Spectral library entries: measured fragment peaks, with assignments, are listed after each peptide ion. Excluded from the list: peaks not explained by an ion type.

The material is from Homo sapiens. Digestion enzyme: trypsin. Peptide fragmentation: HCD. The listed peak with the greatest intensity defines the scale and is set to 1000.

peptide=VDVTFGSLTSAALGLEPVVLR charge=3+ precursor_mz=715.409
120.08   68 Imm-F;
143.12   31 internal LG-CO;
171.11   73 internal LG;
175.12   113 y1;
187.11   32 a2;
201.12   69 internal VT;
215.10   175 b2;
215.14   71 internal LT;
243.13   163 internal LE;
249.12   27 internal TF;
288.20   63 y2;
292.20   123 y5^2;
296.20   58 internal PVV;
298.14   29 internal DVT-H2O;
314.17   100 b3;
316.15   26 internal DVT;
387.27   36 y3;
397.21   29 b4-H2O;
415.22   93 b4;
486.34   28 y4;
544.28   29 b5-H2O;
562.29   33 b5;
583.40   965 y5;
688.33   34 b7-H2O;
694.43   36 y6-H2O;
706.35   32 b7;
712.44   389 y6;
801.41   68 b8-H2O;
819.42   32 b8;
825.52   263 y7;
882.54   1000 y8;
995.63   219 y9;
1066.67   122 y10;
1131.57   71 b12-H2O;
1149.59   90 b12;
1224.73   64 y12
Conf.: very strong, 99%

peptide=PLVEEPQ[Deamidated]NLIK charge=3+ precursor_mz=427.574
102.05   849 Imm-E;
129.10   536 y1-H2O;
130.09   553 y1-NH3;
147.11   796 y1;
183.15   977 a2;
199.11   89 internal EP-CO;
200.14   231 internal NL-CO;
201.12   147 internal VE-CO;
211.14   1000 b2;
227.10   162 internal EP;
228.13   322 internal NL;
229.12   198 internal VE;
244.09   51 internal Q[Deamidated]N;
260.20   480 y2;
310.21   651 b3;
341.14   248 internal PQ[Deamidated]N;
341.22   77 internal NLI;
357.18   66 internal Q[Deamidated]NL;
357.21   655 y6^2;
358.16   192 internal VEE;
373.28   161 y3;
411.26   82 a4;
421.24   285 b4-H2O;
439.25   827 b4;
454.23   351 internal PQ[Deamidated]NL;
470.29   89 y4-NH3;
487.32   497 y4;
540.30   129 a5;
550.29   179 b5-H2O;
568.30   513 b5;
616.37   324 y5;
713.42   494 y6
Conf.: strong, 95%